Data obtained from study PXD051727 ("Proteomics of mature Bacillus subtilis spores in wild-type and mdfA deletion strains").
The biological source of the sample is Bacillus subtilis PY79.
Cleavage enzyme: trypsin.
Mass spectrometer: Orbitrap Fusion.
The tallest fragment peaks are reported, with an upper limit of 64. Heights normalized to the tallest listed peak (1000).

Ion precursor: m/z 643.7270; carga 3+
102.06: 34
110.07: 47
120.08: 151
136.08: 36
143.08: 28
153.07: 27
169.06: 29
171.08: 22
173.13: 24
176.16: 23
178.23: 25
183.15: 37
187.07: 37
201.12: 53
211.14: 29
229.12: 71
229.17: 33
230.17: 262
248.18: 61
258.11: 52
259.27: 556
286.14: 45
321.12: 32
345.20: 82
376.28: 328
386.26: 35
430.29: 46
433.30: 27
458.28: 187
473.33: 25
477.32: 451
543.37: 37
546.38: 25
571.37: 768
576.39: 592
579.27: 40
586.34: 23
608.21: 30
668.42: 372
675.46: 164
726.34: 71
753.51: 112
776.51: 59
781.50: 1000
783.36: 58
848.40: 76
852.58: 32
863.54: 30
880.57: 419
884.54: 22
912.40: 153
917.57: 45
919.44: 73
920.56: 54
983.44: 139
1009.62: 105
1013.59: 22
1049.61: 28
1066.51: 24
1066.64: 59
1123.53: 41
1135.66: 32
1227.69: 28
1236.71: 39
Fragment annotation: 102.06: immonium E; 169.06: internal EG-H2O; 173.13: internal TV-CO; 183.15: internal LP-CO; 187.07: internal EG; 201.12: internal TV; 211.14: internal LP; 229.12: internal VE; 230.17: tag ion; 286.14: internal VEG; 345.20: b(1); 376.28: y(1); 430.29: a(2); 458.28: b(2); 477.32: y(2); 543.37: a(3); 571.37: b(3); 576.39: y(3); 668.42: b(4); 675.46: y(4); 753.51: a(5); 776.51: y(5); 781.50: b(5); 852.58: a(6); 863.54: y(6); 880.57: b(6); 920.56: y(7); 1009.62: b(7); 1049.61: y(8); 1066.64: b(8); 1135.66: b(9)-H2O; 1236.71: b(10)-H2O
Best candidate: (tmt)-DILPIVEGSTVVTK(tmt), high
Modified residues: a TMT 6/10/11-plex tag on the N-terminus and a TMT 6/10/11-plex tag on K14
Monoisotopic mass: 1928.1600 Da
Precursor mass error: -0.4 ppm
Share of listed intensity explained: 73%
Bond coverage: 13 of 13
Taxon: Bacillus subtilis
Neutral mass: 1928.159 Da
Order not fixed by the main ion series: none